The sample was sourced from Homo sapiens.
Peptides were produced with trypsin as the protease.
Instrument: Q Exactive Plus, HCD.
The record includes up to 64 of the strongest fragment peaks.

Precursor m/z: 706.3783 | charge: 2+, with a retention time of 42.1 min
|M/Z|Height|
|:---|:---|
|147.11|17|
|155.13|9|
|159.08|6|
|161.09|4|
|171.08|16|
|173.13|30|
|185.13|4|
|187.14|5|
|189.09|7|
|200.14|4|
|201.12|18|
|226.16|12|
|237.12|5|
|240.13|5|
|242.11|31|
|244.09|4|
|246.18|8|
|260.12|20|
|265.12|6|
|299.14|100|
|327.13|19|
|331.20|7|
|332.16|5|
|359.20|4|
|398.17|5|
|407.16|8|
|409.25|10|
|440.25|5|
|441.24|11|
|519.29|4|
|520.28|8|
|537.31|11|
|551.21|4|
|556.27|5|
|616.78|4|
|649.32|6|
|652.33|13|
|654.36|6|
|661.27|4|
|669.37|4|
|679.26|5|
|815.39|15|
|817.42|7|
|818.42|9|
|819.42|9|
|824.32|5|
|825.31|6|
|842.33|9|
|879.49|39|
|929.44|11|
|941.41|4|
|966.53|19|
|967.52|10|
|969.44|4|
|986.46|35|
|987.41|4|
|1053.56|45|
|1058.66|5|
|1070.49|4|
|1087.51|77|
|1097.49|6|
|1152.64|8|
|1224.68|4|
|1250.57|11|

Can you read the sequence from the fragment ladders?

The uncharged mass of the precursor at m/z 706.3783 (2+) is 1410.742 Da.

With water plus a proton (19.018) as the starting point, the y ladder from the C-terminus reads:
y1 185.13: +166.11 = R(+10.01)
y3 441.24: +256.11 = a gap consistent with Q + Q
y4 556.27: +115.03 = D
y5 669.37: +113.10 = L/I
y7 879.49: +210.12 = a mass that would fit L/I + P
y8 966.53: +87.04 = S
y9 1053.56: +87.03 = S
y10 1152.64: +99.08 = V
Step from the last y ion to MH+: 259.11 = a mass that would fit C + R, or M + Q

The b series is read from the N-terminus and starts from a proton (1.007):
b2 189.09: +188.08 = a mass that would fit S + T
b3 260.12: +71.03 = A
b4 359.20: +99.08 = V

From these steps alone: [188.08 Da]AVSS[210.12 Da]LD[256.11 Da]R(+10.01). Mass does not tell L from I, so L stands for either.

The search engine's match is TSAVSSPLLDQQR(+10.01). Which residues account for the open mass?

188.08 Da is TS, whose residues add up to 188.080.
210.12 Da is PL, whose residues add up to 210.137.
256.11 Da is QQ, whose residues add up to 256.117.
Peptide mass: 1410.734 Da (calculated).

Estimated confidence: firm
Peak assignments: 161.09 a2, 171.08 b2-H2O, 185.13 y1, 189.09 b2, 242.11 b3-H2O, 260.12 b3, 331.20 a4, 359.20 b4, 440.25 y7²⁺, 441.24 y3, 556.27 y4, 652.33 y5-NH3, 669.37 y5, 879.49 y7, 966.53 y8, 1053.56 y9, 1152.64 y10